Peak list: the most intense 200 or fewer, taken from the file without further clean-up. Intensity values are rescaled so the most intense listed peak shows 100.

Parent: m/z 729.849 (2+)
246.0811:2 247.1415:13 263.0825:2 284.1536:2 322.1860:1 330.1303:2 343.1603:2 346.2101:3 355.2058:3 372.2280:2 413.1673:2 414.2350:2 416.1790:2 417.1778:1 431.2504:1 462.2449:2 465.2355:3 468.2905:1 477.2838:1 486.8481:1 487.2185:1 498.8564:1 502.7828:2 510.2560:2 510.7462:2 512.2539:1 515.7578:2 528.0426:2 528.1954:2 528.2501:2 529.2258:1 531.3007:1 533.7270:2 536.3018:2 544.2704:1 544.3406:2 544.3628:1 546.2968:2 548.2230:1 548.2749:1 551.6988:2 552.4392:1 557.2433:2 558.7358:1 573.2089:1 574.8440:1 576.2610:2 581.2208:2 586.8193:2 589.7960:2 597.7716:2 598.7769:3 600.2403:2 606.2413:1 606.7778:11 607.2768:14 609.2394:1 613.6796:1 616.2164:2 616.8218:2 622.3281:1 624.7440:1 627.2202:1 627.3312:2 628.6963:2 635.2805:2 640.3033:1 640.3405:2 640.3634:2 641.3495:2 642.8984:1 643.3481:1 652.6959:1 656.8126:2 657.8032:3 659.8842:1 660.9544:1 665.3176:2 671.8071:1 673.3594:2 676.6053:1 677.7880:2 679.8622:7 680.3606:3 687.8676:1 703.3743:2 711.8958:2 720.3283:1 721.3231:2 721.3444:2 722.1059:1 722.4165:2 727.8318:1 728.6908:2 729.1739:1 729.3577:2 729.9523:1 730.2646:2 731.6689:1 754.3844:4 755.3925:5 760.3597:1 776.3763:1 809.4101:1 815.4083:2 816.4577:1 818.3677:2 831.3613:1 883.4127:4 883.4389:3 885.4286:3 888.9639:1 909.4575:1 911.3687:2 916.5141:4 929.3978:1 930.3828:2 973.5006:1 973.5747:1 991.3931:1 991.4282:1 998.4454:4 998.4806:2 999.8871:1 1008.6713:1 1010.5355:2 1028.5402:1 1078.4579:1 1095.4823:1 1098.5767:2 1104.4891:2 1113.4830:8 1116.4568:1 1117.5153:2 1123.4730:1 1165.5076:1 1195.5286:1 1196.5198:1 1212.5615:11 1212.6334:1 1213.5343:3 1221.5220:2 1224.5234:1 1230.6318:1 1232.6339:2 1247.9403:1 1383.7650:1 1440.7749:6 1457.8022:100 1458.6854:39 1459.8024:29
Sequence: FVVDDENGDLAHK
Match confidence: firm
Other candidates: none in contention
Elemental formula: C63H95N17O23; Intensity explained: 28%; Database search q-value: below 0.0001; Organism: Caulobacter vibrioides; Precursor neutral mass: 1457.683 Da; Order not fixed by the main ion series: F1-V2, G8-D9, A11-K13
Peak annotations: 247.1415 b2, 346.2101 b3, 355.2058 y3, 468.2905 y4, 548.2749 a5, 557.2433 y10(2+), 576.2610 b5, 597.7716 y11-18(2+), 606.7778 y11(2+), 607.2768 y11(2+) isotope, 622.3281 y6-18, 640.3405 y6, 641.3495 y6 isotope, 721.3231 precursor-17(2+), 754.3844 y7, 883.4389 y8, 991.3931 b9, 998.4454 y9, 1095.4823 y10-18, 1104.4891 b10, 1113.4830 y10, 1195.5286 y11-17, 1212.5615 y11, 1458.6854 precursor
Likely also present: VKADQTGVDLANVK, charge 2, m/z 729.40; its peaks: 414.2350 b4, 544.3406 y5, 916.5141 y9, 1098.5767 b11, 1230.6318 y12

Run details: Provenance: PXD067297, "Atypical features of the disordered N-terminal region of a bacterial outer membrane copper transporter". Species of origin: Caulobacter vibrioides NA1000. Experimental condition: strain: NA1000; medium: PYE. Cleavage enzyme: trypsin. Measurements were performed with timsTOF Pro as the instrument.